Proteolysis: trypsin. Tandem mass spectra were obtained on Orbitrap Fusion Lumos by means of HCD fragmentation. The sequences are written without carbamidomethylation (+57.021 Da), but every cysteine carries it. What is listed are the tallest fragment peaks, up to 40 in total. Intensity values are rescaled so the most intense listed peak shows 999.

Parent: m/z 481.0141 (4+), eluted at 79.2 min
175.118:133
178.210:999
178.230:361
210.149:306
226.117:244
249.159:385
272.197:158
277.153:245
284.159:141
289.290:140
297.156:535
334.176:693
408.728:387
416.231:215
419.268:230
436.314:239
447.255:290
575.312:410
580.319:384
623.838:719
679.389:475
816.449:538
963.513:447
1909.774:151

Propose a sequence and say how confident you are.
LYGLLDPSVFHVK[GG]YR (confidence 99%)

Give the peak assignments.
175.118 y1, 249.159 a2, 277.153 b2, 284.159 internal PSV, 334.176 b3, 408.728 y5²⁺, 416.231 y9³⁺, 419.268 a4, 447.255 b4, 575.312 y8²⁺, 580.319 y3, 623.838 y9²⁺, 679.389 y4, 816.449 y5, 963.513 y6

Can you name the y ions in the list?
y1, y3, y4, y5, y6, y8 and y9.

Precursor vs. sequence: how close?
A theoretical m/z of 481.0137 puts the error at +0.8 ppm.